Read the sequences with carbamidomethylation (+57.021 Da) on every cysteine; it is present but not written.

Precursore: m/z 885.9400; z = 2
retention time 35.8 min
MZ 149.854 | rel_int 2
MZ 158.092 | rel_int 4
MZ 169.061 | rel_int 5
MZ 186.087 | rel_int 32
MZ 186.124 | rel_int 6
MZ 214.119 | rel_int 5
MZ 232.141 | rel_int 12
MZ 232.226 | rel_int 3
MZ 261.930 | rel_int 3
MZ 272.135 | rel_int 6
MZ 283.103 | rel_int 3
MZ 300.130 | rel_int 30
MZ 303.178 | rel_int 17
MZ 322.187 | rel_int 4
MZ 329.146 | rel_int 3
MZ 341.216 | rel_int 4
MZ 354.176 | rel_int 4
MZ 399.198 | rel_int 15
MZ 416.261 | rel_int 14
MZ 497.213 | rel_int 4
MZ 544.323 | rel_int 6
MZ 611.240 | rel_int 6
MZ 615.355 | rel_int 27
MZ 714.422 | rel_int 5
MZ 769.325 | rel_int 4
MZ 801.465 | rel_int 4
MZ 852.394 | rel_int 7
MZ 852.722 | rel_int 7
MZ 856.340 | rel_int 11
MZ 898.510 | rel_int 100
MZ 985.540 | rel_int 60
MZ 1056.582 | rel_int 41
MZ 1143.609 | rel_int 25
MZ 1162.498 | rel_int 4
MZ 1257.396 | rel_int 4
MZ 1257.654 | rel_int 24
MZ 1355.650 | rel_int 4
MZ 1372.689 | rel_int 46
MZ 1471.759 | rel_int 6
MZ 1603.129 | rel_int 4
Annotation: 232.14 = y2; 303.18 = y3; 416.26 = y4; 544.32 = y5; 615.36 = y6; 714.42 = y7; 801.47 = y8; 898.51 = y9; 985.54 = y10; 1056.58 = y11; 1143.61 = y12; 1257.65 = y13; 1372.69 = y14; 1471.76 = y15; 186.09 = b2; 300.13 = b3; 399.20 = b4; 1355.65 = y14-17; 169.06 = b2-17; 283.10 = b3-17; 611.24 = b6-17; 856.34 = b9-17; 158.09 = a2; 272.14 = a3; 186.12 = internal NV-28; 214.12 = internal NV; 329.15 = internal NVD
Proposed sequence: NANVDNSASPSVAQLAGR
Assignment confidence: firm
Also possible: nothing close
Molecular formula: C71H119N25O28
Monoisotopic mass: 1769.8656 Da
Share of listed intensity explained: 91%
Cleavages seen: 15 of 17
Species: Homo sapiens
Measured neutral mass: 1769.865 Da

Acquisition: The sample originates from Homo sapiens. The technique used to fragment the peptides was HCD.